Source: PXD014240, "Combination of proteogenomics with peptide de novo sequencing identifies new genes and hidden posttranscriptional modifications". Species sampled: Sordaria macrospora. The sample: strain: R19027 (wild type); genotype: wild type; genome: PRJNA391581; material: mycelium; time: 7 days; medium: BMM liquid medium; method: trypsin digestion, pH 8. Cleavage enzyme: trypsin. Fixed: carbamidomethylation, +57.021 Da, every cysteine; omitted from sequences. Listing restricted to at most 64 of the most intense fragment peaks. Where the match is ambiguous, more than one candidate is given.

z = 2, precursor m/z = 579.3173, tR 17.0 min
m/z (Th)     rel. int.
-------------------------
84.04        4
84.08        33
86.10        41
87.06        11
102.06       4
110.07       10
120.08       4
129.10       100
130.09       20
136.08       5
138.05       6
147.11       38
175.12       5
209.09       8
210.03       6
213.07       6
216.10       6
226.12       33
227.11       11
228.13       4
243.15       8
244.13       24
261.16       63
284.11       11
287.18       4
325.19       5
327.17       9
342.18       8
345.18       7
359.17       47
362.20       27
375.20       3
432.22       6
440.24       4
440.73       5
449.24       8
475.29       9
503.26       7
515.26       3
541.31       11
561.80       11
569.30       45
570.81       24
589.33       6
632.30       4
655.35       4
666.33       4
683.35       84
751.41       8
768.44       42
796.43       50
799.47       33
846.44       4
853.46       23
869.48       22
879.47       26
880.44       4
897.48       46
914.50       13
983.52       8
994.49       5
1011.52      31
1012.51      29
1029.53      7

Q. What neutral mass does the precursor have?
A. In daltons, 1156.620, from (m/z − 1.00728) × 2.

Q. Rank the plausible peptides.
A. SRDPLNLTNK [near certain, 99%]

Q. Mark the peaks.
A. 147.11 [y1], 261.16 [y2], 362.20 [y3], 475.29 [y4], 589.33 [y5], 799.47 [y7], 914.50 [y8], 359.17 [b3], 569.30 [b5], 683.35 [b6], 342.18 [b6++], 796.43 [b7], 897.48 [b8], 449.24 [b8++], 1011.52 [b9], 129.10 [y1-H2O], 130.09 [y1-NH3], 243.15 [y2-H2O], 244.13 [y2-NH3], 345.18 [y3-NH3], 227.11 [b2-NH3], 666.33 [b6-NH3], 879.47 [b8-H2O], 440.24 [b8-H2O++], 440.73 [b8-NH3++], 994.49 [b9-NH3], 541.31 [a5], 655.35 [a6], 768.44 [a7], 869.48 [a8], 570.81 [parent-NH3++], 216.10 [int(TN)], 228.13 [int(LN)], 325.19 [int(PLN)], 84.08 [immonium K-NH3], 86.10 [immonium L/I], 87.06 [immonium N]